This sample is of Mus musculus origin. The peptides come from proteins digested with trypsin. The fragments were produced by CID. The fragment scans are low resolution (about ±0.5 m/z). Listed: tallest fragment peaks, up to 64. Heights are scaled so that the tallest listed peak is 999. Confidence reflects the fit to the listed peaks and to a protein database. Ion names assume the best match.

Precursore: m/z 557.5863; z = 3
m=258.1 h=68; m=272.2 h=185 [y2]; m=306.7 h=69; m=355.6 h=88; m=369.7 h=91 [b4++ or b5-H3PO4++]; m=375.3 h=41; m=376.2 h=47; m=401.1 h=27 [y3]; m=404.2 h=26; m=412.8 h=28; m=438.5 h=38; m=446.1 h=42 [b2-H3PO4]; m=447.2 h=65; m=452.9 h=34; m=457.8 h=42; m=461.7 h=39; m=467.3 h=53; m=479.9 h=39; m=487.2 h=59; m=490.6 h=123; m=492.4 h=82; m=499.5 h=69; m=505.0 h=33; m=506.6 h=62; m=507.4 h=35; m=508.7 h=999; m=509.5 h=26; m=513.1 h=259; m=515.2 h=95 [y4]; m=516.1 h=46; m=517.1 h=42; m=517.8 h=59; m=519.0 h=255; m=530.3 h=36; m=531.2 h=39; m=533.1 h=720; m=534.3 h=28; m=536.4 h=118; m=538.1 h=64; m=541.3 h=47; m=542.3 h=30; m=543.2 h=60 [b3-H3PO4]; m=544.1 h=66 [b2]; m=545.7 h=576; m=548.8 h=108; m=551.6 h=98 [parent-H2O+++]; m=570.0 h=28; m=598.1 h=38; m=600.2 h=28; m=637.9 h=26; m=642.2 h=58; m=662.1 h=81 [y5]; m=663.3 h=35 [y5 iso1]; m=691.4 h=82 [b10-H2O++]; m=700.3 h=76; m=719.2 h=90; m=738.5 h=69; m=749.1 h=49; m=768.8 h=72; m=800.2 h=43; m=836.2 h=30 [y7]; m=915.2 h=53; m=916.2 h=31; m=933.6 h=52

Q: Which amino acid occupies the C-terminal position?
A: Arginine (R).

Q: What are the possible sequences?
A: (tmt)-M(ox)S(ph)PPPSSFNEPR
Estimated probability: 99%

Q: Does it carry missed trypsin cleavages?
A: It has none.

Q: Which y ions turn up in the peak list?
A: y2, y3, y4, y5 and y7.